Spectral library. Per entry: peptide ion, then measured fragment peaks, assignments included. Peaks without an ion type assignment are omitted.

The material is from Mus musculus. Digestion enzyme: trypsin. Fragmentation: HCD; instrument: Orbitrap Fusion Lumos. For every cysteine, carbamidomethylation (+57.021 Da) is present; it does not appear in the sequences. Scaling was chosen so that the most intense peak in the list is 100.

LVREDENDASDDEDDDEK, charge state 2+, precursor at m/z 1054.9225
129.102; 26 "y1-H2O"
130.086; 22 "y1-NH3"
147.113; 45 "y1"
185.165; 9 "a2"
258.145; 76 "y2-H2O"
276.156; 96 "y2"
342.092; 9 "internal DDE-H2O"
360.103; 11 "internal DDE"
369.260; 9 "b3"
391.182; 47 "y3"
475.130; 17 "internal DDED"
506.210; 50 "y4"
613.330; 53 "b5"
621.235; 28 "y5"
742.372; 22 "b6"
750.281; 41 "y6"
856.411; 17 "b7"
865.306; 42 "y7"
971.443; 100 "b8"
980.332; 17 "y8"
1042.476; 34 "b9"
1045.914; 34 "prec-H2O++"
1046.409; 51 "prec-NH3++"
1067.363; 20 "y9"
1120.378; 10 "y10-H2O"
1129.508; 21 "b10"
1138.400; 49 "y10"
1227.518; 15 "b11-NH3"
1244.535; 66 "b11"
1253.424; 10 "y11"
1359.563; 42 "b12"
1360.570; 44 "b12 M+1"
1488.595; 18 "b13"
1496.502; 9 "y13"
1497.500; 14 "y13 M+1"
1603.631; 37 "b14"
1718.665; 31 "b15"
1833.693; 82 "b16"
1962.732; 14 "b17"
Est. probability: 99%

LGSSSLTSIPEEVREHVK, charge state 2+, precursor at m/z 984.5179
110.071; 3 "imm H"
129.102; 3 "y1-H2O"
147.113; 3 "y1"
227.103; 4 "internal PE"
356.145; 7 "internal PEE"
414.198; 5 "b5-H2O"
527.283; 3 "b6-H2O"
628.330; 3 "b7-H2O"
668.385; 3 "y5"
715.362; 8 "b8-H2O"
767.452; 7 "y6"
828.446; 6 "b9-H2O"
861.935; 3 "b16++"
896.496; 4 "y7"
911.471; 3 "b17++"
975.524; 6 "prec-H2O++"
1104.578; 4 "y9-H2O"
1105.571; 5 "y9-NH3"
1122.590; 100 "y9"
1235.675; 11 "y10"
1322.706; 20 "y11"
1423.754; 21 "y12"
1536.840; 4 "y13"
1623.871; 3 "y14"
Est. probability: 90%

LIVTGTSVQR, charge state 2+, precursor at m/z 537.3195
175.119; 21 "y1"
199.181; 71 "a2"
227.176; 49 "b2"
258.145; 18 "internal VTG"
590.325; 8 "y5"
647.347; 43 "y6"
730.382; 12 "y7-H2O"
748.395; 73 "y7"
829.459; 9 "y8-H2O"
847.464; 100 "y8"
Est. probability: 99%

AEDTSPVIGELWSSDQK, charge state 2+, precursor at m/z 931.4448
129.102; 32 "y1-H2O"
130.086; 13 "y1-NH3"
147.113; 22 "y1"
173.092; 16 "a2"
201.087; 23 "b2"
275.172; 13 "y2"
316.114; 20 "b3"
417.162; 17 "b4"
477.232; 17 "y4"
486.183; 21 "b5-H2O"
564.264; 34 "y5"
750.344; 39 "y6"
863.429; 22 "y7"
992.471; 13 "y8"
1049.491; 100 "y9"
1162.576; 54 "y10"
1261.646; 13 "y11"
1358.696; 99 "y12"
1445.734; 21 "y13"
Est. probability: 99%